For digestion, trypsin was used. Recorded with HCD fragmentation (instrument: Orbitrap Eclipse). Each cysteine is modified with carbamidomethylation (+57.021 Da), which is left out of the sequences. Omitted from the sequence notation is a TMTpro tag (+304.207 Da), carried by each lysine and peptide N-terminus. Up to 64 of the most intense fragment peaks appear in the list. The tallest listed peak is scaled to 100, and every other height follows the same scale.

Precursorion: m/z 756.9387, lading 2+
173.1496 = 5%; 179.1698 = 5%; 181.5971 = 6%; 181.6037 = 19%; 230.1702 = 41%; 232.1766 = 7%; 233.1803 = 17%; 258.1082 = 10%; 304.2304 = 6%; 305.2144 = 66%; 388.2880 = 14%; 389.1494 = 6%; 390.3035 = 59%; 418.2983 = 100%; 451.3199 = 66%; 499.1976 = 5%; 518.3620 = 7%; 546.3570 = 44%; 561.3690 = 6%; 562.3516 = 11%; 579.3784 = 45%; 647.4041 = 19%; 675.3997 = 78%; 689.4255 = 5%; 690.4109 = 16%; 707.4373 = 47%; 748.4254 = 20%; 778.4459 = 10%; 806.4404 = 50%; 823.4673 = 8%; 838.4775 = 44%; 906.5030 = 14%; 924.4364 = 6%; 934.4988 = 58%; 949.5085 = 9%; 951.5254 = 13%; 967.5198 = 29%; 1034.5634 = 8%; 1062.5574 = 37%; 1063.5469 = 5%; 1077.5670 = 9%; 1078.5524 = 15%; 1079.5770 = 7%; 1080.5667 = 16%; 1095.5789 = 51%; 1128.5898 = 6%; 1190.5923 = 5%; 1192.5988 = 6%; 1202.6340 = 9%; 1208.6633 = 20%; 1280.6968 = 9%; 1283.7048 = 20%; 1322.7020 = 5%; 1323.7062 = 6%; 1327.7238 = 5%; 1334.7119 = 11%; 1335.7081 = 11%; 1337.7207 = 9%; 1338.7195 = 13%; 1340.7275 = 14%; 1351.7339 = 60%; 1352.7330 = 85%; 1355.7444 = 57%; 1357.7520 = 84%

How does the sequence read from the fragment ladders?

The precursor at m/z 756.9387 with charge 2+ has a neutral mass of 1511.863 Da.

y-ion series, C-terminus onward, starting at 19.018 (water plus a proton):
y1 451.3199: +432.3021 = K(+304.21)
y2 579.3784: +128.0585 = Q
y3 707.4373: +128.0589 = Q
y4 838.4775: +131.0402 = M
y5 967.5198: +129.0423 = E
y6 1095.5789: +128.0591 = Q
Last y ion to whole peptide (MH+): 417.29 = L/I with the terminal +304.21

b series, N-terminal residue first, counted from a proton (1.007):
b1 418.2983: +417.2910 = L/I with the terminal +304.21
b2 546.3570: +128.0587 = Q
b3 675.3997: +129.0427 = E
b4 806.4404: +131.0407 = M
b5 934.4988: +128.0584 = Q
b6 1062.5574: +128.0586 = Q
MH+ - H2O - last b ion: 432.30 = K(+304.21)

The assignment is IQEMQQK, and calculation gives its mass as 1511.863 Da. The masses do not tell L from I, so that choice is not read from the ladders.

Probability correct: 0.99
Fragment matches:
int. QE: 258.1082
tag ion: 305.2144
int. QEM: 389.1494
a1+: 390.3035
b1+: 418.2983
y1+: 451.3199
a2+: 518.3620
b2+: 546.3570
y2-H2O+: 561.3690
y2-NH3+: 562.3516
y2+: 579.3784
a3+: 647.4041
b3+: 675.3997
y3-H2O+: 689.4255
y3-NH3+: 690.4109
y3+: 707.4373
p-NH3++: 748.4254
a4+: 778.4459
b4+: 806.4404
y4+: 838.4775
a5+: 906.5030
b5+: 934.4988
y5-H2O+: 949.5085
y5+: 967.5198
a6+: 1034.5634
b6+: 1062.5574
y6-H2O+: 1077.5670
y6-NH3+: 1078.5524
y6+: 1095.5789